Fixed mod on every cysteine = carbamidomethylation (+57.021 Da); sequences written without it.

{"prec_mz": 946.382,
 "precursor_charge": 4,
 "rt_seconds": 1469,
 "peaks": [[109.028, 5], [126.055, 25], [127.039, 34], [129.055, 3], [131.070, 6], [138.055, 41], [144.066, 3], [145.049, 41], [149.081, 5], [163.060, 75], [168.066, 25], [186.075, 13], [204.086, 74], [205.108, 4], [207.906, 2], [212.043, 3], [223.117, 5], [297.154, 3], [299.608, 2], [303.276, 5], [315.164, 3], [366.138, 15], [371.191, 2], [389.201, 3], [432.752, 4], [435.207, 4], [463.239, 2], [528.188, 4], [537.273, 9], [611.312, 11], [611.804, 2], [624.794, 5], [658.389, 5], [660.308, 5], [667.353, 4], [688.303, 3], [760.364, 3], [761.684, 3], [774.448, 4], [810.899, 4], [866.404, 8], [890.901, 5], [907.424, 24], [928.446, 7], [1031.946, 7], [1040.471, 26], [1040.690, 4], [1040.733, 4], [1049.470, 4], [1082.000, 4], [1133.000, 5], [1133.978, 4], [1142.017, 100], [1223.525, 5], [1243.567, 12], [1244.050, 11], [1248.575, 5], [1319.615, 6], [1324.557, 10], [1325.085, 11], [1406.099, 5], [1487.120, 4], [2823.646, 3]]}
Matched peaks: ox HexNAc fragment 138.055, ox HexNAc fragment 144.066, ox HexNAc-2H2O 168.066, ox HexNAc-H2O 186.075, ox HexNAc 204.086, ox HexHexNAc 366.138, y3 435.207, ox Hex2HexNAc 528.188, y10++ 624.794, y11++ 660.308, y13++ 760.364, Y1+++ 761.684, y14++ 810.899, y15++ 890.901, Y0++ 1040.471, Y1++ 1142.017, b12 1243.567, y10 1248.575, y11 1319.615, Y3++ 1324.557
Ranked matches:
1) NAN[+1702.5813]CTTVAPGRTECICQK: 90%
PTMs: an N-glycan of composition HexNAc2Hex8 on N3; Calculated monoisotopic mass: 3781.5109 Da; Organism: Homo sapiens; Order not shown by the fragments: N1-N3, T6-V7, P9-T12, E13-I15, C16-K18

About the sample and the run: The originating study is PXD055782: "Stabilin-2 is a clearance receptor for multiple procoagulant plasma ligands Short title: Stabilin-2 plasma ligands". Taxonomy: Homo sapiens. Recorded for this sample: material: cultured cells incubated with human plasma; treatment: human plasma and biotin (TurboID proximity labeling); extract: streptavidin pull-down of biotinylated proteins. Proteolysis: trypsin. The mass spectrometer used was Q Exactive, with HCD as the fragmentation method.